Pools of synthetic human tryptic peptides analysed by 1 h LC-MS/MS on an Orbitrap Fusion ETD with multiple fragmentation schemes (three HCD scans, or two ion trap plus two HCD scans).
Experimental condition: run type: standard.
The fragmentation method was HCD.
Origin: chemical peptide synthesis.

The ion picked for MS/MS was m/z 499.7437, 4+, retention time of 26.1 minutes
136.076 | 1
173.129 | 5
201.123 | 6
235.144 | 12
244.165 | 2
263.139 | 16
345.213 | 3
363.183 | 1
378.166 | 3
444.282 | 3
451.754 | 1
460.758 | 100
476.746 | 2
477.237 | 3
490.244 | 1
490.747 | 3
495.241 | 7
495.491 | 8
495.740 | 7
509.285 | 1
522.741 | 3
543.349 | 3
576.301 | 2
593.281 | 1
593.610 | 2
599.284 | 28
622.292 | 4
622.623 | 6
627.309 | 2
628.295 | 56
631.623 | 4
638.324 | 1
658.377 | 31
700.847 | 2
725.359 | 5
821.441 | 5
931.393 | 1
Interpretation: LSGNSHFSVDVQSEAHGPK (99%)
Calculated monoisotopic mass: 1994.9446 Da
Precursor error: +0.5 ppm
Share of listed intensity explained: 40%
Measured neutral mass: 1994.946 Da
Order not fixed by the main ion series: G3-H6, S8-D10, V11-Q12, A15-G17, P18-K19
Fragment ions: 173.129 -> a2; 201.123 -> b2; 244.165 -> y2; 363.183 -> y7 2+; 476.746 -> y9 2+; 495.241 -> parent-H2O 4+; 495.491 -> parent-NH3 4+; 495.740 -> parent-NH3 4+ isotope; 509.285 -> y5; 522.741 -> b10 2+; 599.284 -> y17 3+; 627.309 -> y12 2+; 628.295 -> y18 3+; 638.324 -> y6; 700.847 -> y13 2+; 725.359 -> y7